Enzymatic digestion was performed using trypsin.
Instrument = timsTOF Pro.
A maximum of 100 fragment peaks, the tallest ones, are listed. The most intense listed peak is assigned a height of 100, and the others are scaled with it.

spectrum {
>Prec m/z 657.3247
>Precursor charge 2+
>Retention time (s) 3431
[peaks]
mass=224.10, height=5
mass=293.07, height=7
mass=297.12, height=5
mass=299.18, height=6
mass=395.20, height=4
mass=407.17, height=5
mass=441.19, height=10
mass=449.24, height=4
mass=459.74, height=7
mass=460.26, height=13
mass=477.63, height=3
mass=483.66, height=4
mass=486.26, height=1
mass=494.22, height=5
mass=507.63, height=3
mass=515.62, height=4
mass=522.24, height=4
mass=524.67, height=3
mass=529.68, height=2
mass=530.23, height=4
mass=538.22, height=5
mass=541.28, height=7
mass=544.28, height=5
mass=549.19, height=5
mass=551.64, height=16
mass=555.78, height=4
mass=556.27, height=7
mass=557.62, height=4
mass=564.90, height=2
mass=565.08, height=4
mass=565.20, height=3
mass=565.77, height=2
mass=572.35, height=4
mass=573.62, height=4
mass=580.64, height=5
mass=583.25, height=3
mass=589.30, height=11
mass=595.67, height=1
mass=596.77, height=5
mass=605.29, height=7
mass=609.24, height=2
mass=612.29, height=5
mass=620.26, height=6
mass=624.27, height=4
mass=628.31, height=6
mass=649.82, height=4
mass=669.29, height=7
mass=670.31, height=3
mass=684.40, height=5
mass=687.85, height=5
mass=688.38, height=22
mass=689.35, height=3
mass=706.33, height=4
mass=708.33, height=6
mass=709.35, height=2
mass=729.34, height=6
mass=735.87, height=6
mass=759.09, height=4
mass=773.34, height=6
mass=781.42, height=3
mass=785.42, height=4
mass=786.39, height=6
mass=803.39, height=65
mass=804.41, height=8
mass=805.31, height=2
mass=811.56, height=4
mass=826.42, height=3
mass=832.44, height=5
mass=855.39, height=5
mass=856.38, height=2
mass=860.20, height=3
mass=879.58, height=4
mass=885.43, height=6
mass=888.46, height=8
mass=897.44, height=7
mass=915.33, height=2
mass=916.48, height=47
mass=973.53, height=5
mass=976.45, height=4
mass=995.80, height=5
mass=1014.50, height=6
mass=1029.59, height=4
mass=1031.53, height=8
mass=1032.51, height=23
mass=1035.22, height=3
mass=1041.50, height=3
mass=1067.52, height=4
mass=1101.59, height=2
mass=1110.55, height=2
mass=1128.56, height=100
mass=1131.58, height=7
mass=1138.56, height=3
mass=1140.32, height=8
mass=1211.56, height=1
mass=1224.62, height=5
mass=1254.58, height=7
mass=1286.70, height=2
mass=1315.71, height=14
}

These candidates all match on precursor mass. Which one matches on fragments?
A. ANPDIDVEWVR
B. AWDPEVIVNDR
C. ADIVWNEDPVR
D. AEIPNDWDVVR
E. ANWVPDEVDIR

Answer: A
A count of matched b and y ions gives 7 for A, 0 for B, 2 for C, 1 for D and 1 for E.

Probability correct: 99%
Fragment matches:
- y3, 460.26
- b5-17, 494.22
- y9-18(2+), 555.78
- y9-17(2+), 556.27
- y4, 589.30
- b6-17, 609.24
- y5, 688.38
- b7-17, 708.33
- y6-17, 786.39
- y6, 803.39
- y7, 916.48
- y8-17, 1014.50
- y8, 1031.53
- y9-18, 1110.55
- y9, 1128.56
- y10-18, 1224.62